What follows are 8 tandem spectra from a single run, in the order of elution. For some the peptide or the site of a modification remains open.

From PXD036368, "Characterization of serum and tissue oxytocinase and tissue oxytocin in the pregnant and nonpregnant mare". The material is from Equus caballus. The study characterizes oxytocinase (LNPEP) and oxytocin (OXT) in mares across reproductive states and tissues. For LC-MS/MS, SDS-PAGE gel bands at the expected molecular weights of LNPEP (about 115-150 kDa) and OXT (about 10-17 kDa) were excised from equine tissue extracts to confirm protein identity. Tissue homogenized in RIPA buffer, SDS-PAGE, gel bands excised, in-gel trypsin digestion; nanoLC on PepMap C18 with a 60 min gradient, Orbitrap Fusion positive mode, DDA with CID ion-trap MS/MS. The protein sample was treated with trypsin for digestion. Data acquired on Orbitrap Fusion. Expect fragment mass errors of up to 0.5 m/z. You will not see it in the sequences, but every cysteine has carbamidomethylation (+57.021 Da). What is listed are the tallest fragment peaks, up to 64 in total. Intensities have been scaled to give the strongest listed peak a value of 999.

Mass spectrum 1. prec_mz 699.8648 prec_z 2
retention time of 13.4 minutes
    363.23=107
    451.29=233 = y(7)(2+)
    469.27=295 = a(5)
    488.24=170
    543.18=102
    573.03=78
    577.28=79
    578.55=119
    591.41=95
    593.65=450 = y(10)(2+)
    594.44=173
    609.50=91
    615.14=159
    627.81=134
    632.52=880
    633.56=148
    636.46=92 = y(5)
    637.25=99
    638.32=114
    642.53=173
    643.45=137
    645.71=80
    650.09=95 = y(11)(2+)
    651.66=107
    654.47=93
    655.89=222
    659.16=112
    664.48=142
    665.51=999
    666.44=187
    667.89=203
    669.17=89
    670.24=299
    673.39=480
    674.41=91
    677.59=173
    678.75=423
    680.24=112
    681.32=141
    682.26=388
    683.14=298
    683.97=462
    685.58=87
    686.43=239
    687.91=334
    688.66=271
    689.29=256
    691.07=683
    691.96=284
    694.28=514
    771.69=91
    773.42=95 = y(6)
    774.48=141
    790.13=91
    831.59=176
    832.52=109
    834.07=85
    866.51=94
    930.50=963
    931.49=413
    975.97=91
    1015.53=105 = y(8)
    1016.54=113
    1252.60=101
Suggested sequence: VLGLNQHCETVK isolated at M+1
Probability correct: 60%
Also possible: none found

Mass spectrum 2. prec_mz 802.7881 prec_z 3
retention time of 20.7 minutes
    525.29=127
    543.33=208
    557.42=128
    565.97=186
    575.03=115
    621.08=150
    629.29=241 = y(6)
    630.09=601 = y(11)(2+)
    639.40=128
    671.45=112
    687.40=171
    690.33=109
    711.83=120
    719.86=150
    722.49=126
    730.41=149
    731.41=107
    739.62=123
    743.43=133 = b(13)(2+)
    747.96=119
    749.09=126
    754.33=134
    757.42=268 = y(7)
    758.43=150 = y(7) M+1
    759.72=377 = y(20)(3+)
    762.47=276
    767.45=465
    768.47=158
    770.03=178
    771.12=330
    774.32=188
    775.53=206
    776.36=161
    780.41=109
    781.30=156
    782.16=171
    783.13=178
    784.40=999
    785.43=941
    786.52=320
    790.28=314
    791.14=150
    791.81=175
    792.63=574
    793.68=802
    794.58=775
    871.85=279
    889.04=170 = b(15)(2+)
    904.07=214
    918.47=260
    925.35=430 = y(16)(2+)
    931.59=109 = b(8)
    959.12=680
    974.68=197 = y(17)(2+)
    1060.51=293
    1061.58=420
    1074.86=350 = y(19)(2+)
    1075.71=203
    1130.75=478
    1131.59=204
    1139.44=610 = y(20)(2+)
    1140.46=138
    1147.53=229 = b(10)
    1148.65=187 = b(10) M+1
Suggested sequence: KESLVFVQTDKPIYKPGQTVK isolated at M+1
Probability correct: 99%
Also possible: none found
Calculated mass: 2404.3366 Da; Species: Equus caballus; Stretches of unproven order: S3-L4, F6-Q8, T9-D10, K11-I13, P16-K21

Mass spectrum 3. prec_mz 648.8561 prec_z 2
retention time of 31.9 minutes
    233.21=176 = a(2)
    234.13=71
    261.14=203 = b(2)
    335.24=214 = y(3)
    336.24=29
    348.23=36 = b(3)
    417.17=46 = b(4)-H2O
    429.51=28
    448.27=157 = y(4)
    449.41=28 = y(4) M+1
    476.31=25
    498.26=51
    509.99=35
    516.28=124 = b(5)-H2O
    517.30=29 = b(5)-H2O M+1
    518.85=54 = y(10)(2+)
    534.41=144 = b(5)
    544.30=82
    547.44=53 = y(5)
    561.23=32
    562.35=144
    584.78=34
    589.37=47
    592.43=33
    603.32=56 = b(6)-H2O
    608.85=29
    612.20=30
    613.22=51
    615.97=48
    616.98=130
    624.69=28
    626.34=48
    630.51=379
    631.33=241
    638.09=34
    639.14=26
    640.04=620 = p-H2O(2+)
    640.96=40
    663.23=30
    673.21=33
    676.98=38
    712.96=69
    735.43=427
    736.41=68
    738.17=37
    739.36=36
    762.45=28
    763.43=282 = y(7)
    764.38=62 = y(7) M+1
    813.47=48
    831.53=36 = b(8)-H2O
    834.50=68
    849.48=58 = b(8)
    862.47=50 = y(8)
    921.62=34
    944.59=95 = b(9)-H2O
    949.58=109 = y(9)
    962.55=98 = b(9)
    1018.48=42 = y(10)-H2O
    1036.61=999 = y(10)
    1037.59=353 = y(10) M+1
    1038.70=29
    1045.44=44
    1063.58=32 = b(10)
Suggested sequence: FLSSVST(fo)VLTSK
Probability correct: 45%
Also possible: FLSSVS(fo)TVLTSK [40%]
Positional isomers that this scan does not fully resolve.

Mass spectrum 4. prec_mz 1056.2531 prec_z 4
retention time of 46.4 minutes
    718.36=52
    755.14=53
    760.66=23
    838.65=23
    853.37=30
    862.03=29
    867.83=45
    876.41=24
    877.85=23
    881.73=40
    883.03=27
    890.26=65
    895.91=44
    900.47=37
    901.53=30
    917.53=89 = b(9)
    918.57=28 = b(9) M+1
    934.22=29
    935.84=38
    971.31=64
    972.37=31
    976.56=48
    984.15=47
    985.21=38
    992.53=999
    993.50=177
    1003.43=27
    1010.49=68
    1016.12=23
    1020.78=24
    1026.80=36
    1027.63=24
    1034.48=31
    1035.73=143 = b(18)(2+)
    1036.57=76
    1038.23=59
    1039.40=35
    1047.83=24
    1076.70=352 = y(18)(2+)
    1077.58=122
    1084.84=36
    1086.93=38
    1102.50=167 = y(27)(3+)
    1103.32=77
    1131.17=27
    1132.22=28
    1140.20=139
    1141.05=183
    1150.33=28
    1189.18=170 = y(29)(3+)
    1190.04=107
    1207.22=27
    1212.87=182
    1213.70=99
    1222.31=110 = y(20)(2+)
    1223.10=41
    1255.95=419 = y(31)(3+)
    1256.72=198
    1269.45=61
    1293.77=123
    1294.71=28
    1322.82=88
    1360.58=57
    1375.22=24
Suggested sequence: AANSLEAFIFETQDKLYQPEYQEVSTEEQREDISGR isolated at M+1
Probability correct: 85%
Also possible: none found
Calculated mass: 4219.9822 Da; Species: Equus caballus; Stretches of unproven order: A1-L5, E6-A7, F8-I9, F10-L16, Y17-Q18, P19-R36

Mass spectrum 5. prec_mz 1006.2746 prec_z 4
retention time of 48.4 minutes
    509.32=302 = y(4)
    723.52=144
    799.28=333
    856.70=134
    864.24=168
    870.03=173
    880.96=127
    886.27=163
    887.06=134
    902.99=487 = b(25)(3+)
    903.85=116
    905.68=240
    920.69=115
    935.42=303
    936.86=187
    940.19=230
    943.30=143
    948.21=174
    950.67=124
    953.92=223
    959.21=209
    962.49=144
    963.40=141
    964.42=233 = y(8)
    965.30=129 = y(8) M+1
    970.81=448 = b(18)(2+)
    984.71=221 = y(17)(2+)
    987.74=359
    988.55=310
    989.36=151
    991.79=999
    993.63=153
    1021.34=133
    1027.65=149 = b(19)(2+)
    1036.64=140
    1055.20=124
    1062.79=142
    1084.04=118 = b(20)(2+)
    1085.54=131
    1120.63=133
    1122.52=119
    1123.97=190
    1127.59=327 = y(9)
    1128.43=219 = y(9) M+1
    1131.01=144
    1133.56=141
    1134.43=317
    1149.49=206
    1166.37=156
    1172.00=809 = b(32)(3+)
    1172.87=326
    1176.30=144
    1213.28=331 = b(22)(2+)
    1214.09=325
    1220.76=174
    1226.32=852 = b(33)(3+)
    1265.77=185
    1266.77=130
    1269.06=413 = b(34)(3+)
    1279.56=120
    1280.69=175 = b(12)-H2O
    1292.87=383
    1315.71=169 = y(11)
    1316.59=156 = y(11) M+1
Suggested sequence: RIPADTFAALKNPNAM(ox)LVNLEEPLASTYQDVLYQAK isolated at M+1
Probability correct: 75%
Also possible: RIPADTFAALKNP(ox)NAMLVNLEEPLASTYQDVLYQAK isolated at M+1 [5%]; RIP(ox)ADTFAALKNPNAMLVNLEEPLASTYQDVLYQAK isolated at M+1 [5%]
Positional isomers that this scan does not fully resolve.
Species: Equus caballus

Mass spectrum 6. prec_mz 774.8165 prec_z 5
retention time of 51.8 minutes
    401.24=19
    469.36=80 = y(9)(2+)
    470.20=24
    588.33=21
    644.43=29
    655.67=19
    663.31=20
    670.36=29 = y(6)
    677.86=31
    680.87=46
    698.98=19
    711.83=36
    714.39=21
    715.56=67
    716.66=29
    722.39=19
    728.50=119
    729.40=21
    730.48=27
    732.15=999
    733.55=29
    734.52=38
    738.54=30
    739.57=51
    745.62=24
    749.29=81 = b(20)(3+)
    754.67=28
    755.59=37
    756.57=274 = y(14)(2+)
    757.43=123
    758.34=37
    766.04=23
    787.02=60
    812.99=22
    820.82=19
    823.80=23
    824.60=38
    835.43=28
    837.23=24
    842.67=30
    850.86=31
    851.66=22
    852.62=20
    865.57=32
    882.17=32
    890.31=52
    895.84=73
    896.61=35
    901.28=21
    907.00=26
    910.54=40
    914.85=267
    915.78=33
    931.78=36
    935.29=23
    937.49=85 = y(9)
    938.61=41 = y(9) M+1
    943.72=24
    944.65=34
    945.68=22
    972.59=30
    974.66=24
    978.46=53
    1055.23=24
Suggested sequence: VDPVNFKLLSHCLLSTLAVHLPNDFTPAVHASLDK isolated at M+1
Probability correct: 75%
Also possible: none found

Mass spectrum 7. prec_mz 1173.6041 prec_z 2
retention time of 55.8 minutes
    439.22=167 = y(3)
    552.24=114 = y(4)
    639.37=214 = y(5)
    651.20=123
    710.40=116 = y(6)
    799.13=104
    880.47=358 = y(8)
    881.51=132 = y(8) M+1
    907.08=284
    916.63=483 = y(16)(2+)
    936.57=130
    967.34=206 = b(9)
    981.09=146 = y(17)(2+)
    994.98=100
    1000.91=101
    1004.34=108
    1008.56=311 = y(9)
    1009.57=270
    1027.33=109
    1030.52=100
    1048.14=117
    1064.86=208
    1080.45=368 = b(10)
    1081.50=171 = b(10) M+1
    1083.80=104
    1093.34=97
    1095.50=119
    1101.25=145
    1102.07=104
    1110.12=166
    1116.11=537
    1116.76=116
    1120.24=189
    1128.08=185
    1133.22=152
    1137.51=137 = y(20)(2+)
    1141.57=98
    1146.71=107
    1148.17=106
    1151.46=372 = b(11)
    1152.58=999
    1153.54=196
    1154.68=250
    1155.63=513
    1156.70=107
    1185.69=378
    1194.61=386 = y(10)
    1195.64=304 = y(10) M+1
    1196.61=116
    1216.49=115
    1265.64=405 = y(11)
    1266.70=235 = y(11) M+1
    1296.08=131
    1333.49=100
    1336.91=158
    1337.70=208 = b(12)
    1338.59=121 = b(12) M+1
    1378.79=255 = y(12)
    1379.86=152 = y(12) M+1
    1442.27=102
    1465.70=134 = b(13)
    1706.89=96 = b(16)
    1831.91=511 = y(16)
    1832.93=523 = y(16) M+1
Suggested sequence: AAELEPDQLLAWQGLASLYEK isolated at M+1
Probability correct: 99%
Also possible: none found
Calculated mass: 2344.1951 Da; Species: Equus caballus; Stretches of unproven order: A2-L4, P6-L9, G14-L15, Y19-K21

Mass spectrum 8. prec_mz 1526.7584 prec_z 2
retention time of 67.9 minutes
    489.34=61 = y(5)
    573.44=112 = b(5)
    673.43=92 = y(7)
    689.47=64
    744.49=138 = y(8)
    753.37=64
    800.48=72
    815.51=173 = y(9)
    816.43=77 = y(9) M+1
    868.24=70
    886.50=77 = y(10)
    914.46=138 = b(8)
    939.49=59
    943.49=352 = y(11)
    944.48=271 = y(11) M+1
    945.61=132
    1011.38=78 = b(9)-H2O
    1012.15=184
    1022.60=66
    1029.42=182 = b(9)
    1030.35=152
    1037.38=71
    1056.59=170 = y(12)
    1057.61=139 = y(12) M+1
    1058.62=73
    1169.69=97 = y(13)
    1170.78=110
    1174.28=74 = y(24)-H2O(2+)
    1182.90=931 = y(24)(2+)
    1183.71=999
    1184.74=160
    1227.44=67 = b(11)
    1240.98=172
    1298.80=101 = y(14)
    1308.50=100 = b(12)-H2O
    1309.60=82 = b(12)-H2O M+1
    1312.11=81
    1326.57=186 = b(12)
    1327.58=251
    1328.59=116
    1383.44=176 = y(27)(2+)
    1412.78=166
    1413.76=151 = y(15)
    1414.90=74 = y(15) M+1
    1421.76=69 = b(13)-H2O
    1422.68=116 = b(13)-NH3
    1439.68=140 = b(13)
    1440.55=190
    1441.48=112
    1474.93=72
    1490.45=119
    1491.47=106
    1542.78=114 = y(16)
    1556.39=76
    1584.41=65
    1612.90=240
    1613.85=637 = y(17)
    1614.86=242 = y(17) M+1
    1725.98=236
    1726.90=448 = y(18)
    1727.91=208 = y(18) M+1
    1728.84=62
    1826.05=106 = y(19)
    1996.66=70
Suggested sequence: GTEWVDPEDPTVIAEN(deam)ELLGAAAAIEAAAK
Probability correct: 95%
Also possible: none found
Calculated mass: 3051.4924 Da; Species: Equus caballus; Stretches of unproven order: G1-E3, W4-V5, P7-E8, P10-T11, A24-I25, E26-K30